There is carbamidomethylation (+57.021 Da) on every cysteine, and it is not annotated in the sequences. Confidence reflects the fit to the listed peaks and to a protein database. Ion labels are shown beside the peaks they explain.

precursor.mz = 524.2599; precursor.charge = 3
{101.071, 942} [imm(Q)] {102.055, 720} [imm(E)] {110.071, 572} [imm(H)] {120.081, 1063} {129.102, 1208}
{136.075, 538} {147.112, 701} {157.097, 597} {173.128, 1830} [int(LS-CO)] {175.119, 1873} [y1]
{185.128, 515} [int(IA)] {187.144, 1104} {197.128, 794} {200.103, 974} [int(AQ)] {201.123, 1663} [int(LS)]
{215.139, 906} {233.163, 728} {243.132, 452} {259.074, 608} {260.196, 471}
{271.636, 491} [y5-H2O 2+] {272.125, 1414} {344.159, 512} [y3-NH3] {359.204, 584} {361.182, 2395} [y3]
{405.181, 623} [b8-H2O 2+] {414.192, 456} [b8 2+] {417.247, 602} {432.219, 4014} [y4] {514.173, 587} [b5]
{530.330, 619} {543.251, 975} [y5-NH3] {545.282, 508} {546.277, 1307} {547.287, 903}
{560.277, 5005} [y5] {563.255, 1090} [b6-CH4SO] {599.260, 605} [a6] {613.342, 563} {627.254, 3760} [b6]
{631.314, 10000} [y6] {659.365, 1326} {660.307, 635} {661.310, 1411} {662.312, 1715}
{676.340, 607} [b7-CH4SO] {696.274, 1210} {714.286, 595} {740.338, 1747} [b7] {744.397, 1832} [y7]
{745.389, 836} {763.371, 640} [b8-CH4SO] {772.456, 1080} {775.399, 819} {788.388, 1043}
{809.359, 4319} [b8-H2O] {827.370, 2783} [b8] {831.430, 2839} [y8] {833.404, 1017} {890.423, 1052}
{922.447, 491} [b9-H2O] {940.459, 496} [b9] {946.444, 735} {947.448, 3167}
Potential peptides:
1. GHM(ox)DGLLSIAQAGER | high
Molecular formula: C64H107N21O23S
Monoisotopic mass: 1569.7569 Da
Mass error: +0.6 ppm
Explained intensity: 63%
Backbone bonds with an ion: 9 of 14
Measured neutral mass: 1569.758 Da
Stretches of unproven order: G1-G5, G13-E14
Looks chimeric with: VGDIDWSPR, charge 2, m/z 522.76; its peaks: b2 157.10, b3 272.13, y3 359.20, y4 545.28, y5 660.31

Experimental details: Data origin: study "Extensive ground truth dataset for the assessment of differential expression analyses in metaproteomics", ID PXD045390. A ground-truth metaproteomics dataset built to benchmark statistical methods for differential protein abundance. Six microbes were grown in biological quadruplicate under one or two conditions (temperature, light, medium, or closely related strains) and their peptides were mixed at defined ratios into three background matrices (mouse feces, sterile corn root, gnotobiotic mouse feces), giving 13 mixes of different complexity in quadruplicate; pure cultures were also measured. Protein cleavage by trypsin. MS instrument: Orbitrap Exploris 480 | fragmentation: HCD.